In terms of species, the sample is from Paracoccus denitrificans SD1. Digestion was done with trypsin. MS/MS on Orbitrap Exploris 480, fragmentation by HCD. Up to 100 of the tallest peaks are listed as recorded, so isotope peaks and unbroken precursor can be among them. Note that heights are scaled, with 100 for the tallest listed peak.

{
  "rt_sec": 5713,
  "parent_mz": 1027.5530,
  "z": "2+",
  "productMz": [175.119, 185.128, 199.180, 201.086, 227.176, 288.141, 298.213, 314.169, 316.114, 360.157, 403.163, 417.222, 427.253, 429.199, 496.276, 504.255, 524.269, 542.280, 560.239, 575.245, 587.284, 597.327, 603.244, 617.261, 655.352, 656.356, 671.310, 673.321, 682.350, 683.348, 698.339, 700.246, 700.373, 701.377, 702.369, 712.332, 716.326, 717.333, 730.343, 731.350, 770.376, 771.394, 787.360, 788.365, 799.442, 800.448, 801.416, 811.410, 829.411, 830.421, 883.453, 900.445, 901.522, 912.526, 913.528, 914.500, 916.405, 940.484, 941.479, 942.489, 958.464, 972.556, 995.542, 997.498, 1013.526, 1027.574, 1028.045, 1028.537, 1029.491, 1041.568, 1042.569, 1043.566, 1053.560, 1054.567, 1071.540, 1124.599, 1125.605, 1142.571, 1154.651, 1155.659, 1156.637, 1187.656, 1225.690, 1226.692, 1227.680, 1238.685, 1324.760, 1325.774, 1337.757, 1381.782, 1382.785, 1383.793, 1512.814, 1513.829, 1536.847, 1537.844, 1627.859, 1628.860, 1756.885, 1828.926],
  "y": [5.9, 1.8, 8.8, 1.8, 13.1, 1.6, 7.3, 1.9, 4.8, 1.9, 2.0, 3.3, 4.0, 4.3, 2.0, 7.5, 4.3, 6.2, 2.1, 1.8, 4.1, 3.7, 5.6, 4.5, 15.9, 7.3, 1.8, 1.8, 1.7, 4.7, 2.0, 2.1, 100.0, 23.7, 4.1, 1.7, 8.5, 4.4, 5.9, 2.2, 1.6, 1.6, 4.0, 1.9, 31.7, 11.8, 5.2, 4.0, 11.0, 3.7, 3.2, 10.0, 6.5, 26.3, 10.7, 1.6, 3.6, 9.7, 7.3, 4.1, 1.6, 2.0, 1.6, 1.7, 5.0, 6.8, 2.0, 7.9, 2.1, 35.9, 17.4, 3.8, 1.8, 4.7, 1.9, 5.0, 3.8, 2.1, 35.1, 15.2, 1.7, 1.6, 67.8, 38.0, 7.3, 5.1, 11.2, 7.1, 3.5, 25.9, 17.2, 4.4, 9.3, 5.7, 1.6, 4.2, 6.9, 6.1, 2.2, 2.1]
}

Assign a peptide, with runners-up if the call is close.
1. LLAEDMGVALEIVPVSGANR - 0.99

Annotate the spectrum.
700.373	y7+
1225.690	y12+
1226.692	y12+ M+1
1041.568	y10+
1154.651	y11+
799.442	y8+
912.526	y9+
1381.782	y14+
701.377	y7+ M+1
1042.569	y10+ M+1
1382.785	y14+ M+1
1155.659	y11+ M+1
227.176	b2+
800.448	y8+ M+1
1324.760	y13+
829.411	b8+
913.528	y9+ M+1
900.445	b9+
1512.814	y15+
199.180	a2+
504.255	y5+
298.213	b3+
1325.774	y13+ M+1
1627.859	y16+
542.280	b5+
1628.860	y16+ M+1
730.343	b7+
175.119	y1+
1513.829	y15+ M+1
801.416	a8+
1013.526	b10+
316.114	AED internal
683.348	y7-NH3+
1383.793	y14+ M+2
429.199	LAED internal
524.269	b5-H2O+
811.410	b8-H2O+
427.253	b4+
1043.566	y10+ M+2
830.421	b8+ M+1
417.222	y4+
1756.885	y17+
731.350	b7+ M+1
1142.571	b11+
403.163	DMGV internal
314.169	LAE internal
201.086	AE internal
673.321	b6+
185.128	LA internal
712.332	b7-H2O+

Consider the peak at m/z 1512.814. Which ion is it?
m/z 1512.814 represents y15+, namely the last 15 residues (MGVALEIVPVSGANR), charge 1+.

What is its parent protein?
Amino acid ABC transporter substrate-binding protein, PAAT family (Pden_4667, A1BB34), residues 69 to 88.

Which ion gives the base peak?
The ion y7+ gives the peak at m/z 700.373; it corresponds to the last 7 residues (PVSGANR), charge 1+.

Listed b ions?
b2, b3, b4, b5, b6, b7, b8, b9, b10 and b11.